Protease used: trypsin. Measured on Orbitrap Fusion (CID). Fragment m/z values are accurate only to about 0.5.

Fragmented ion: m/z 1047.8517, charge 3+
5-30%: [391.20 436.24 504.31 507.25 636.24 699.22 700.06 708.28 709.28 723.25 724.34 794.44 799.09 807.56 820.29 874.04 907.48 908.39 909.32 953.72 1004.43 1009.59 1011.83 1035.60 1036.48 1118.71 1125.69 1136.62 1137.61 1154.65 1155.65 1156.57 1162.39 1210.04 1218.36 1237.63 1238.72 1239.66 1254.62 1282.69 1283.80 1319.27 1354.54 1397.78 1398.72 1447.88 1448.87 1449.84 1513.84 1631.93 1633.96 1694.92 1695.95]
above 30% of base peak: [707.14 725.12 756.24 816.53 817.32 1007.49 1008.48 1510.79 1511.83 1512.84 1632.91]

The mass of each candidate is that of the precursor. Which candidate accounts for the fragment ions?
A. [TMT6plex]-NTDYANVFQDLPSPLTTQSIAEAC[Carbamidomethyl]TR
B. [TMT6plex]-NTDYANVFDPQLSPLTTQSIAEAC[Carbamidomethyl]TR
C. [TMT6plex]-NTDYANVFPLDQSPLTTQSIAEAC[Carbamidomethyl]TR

Candidate A, [TMT6plex]-NTDYANVFQDLPSPLTTQSIAEAC[Carbamidomethyl]TR. b and y ions with a match: 23 for A, 18 for B and 18 for C.

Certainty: high
Interpreted peaks: 436.24 y(3) | 507.25 y(4) | 636.24 y(5) | 707.14 y(6) | 723.25 b(4) | 724.34 y(13)++ | 794.44 b(5) | 807.56 y(15)-H2O++ | 816.53 y(15)++ | 820.29 y(7) | 907.48 y(8) | 908.39 b(6) | 909.32 b(6) 13C | 1007.49 b(7) | 1035.60 y(9) | 1136.62 y(10) | 1137.61 b(8)-NH3 | 1154.65 b(8) | 1210.04 y(22)++ | 1218.36 b(20)++ | 1237.63 y(11) | 1254.62 a(9) | 1282.69 b(9) or y(23)-H2O++ | 1397.78 b(10) | 1398.72 b(10) 13C | 1510.79 b(11) | 1631.93 y(15) | 1694.92 b(13)